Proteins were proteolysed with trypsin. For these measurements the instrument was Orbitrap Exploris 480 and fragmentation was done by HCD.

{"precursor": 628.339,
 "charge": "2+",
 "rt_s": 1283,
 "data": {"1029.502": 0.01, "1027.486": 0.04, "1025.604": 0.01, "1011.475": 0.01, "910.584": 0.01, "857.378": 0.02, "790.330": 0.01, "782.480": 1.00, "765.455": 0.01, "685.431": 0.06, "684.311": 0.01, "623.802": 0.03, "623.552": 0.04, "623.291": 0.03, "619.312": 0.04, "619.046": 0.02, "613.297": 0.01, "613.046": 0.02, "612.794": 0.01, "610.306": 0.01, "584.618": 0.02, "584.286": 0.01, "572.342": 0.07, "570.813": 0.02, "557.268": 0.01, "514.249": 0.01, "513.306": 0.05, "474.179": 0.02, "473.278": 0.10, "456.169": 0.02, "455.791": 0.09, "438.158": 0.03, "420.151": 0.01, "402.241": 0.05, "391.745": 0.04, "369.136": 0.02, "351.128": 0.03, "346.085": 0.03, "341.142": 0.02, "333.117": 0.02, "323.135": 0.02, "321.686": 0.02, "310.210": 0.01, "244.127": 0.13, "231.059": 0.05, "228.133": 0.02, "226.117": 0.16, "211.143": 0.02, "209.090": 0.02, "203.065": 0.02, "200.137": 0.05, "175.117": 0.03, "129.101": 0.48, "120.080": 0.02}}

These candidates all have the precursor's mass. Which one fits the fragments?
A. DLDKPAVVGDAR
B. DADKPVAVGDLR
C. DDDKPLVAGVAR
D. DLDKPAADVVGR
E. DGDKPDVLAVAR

DDDKPLVAGVAR, choice C. The counts of b and y ions that match are 2 for A, 2 for B, 16 for C, 2 for D and 2 for E.

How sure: almost certain, 99%
Assigned peaks: 175.117 (y1), 402.241 (y4), 473.278 (y5), 572.342 (y6), 685.431 (y7), 782.480 (y8), 391.745 (y8^2+), 910.584 (y9), 455.791 (y9^2+), 1025.604 (y10), 513.306 (y10^2+), 570.813 (y11^2+), 231.059 (b2), 346.085 (b3), 474.179 (b4), 684.311 (b6), 765.455 (y8-NH3), 456.169 (b4-H2O), 203.065 (a2), 619.312 (precursor-H2O^2+), 211.143 (int. PL), 228.133 (int. VAG), 244.127 (int. DK), 310.210 (int. PLV)